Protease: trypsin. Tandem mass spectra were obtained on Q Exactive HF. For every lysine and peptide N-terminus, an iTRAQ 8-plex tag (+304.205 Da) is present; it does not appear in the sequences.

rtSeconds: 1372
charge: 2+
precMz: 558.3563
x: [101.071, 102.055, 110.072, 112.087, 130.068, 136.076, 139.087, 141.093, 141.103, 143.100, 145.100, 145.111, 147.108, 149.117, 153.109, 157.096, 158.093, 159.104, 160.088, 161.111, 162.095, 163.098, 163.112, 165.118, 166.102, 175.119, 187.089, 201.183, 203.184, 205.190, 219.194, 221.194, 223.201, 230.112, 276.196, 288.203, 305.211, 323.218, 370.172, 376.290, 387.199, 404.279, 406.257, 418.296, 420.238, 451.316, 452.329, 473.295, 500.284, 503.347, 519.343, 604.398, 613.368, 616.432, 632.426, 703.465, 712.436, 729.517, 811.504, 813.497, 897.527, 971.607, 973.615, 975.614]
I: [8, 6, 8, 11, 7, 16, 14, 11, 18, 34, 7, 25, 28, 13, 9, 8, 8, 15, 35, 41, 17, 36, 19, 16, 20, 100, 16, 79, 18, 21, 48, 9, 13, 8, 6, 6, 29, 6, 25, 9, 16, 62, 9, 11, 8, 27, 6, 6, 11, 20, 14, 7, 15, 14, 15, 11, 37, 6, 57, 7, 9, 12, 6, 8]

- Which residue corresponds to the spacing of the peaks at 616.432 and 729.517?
  Difference 113.085, in line with leucine or isoleucine (L/I) (residue mass 113.084).

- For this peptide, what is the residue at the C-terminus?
  The residue is arginine (R).

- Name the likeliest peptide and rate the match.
  1) VVILPDR | 98%

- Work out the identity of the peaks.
  112.087 -> imm(R-NH3) | 158.093 -> y1-NH3+ | 175.119 -> y1+ | 305.211 -> tag ion | 370.172 -> y3-NH3+ | 376.290 -> a1+ | 387.199 -> y3+ | 404.279 -> b1+ | 500.284 -> y4+ | 503.347 -> b2+ | 613.368 -> y5+ | 616.432 -> b3+ | 712.436 -> y6+ | 729.517 -> b4+

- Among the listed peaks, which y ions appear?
  y1, y3, y4, y5 and y6.

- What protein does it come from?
  Ubiquitin carboxyl-terminal hydrolase (A0A3Q1FJN5), residues 120 to 126; the same sequence is also encoded elsewhere (other genes: 1).